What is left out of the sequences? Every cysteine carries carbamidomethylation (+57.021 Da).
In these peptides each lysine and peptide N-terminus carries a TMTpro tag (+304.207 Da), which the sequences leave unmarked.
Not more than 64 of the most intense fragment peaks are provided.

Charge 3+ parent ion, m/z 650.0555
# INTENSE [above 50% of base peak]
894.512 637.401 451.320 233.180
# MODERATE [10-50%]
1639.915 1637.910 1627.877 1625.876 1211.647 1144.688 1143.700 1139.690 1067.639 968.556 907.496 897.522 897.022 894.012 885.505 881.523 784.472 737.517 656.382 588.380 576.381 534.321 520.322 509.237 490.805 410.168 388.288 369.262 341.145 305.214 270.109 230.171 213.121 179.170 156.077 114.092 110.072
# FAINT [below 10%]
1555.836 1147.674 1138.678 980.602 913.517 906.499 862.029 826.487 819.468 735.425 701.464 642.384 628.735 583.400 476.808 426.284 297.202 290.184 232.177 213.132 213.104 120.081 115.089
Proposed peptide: KNESPFWK, 99%
Formula: C73[13C]21H145N15[15N]6O22; Theoretical neutral mass: 1947.1400 Da; Bond coverage: 7 of 7; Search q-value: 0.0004; Source protein: Proliferation marker protein Ki-67 (MKI67, P46013); Location: 232-239; Species: Homo sapiens
Explained peaks: {"451.320": "y1+", "637.401": "y2+", "784.472": "y3+", "881.523": "y4+", "968.556": "y5+", "1211.647": "y7+", "737.517": "b1+", "369.262": "b1++", "426.284": "b2++", "980.602": "b3+", "490.805": "b3++", "1067.639": "b4+", "534.321": "b4++", "656.382": "b6++", "120.081": "immonium F", "305.214": "cleaved tag"}

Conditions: The analysed material came from Homo sapiens. The enzyme used for digestion was trypsin. Acquisition details: instrument Q Exactive HF, fragmentation HCD.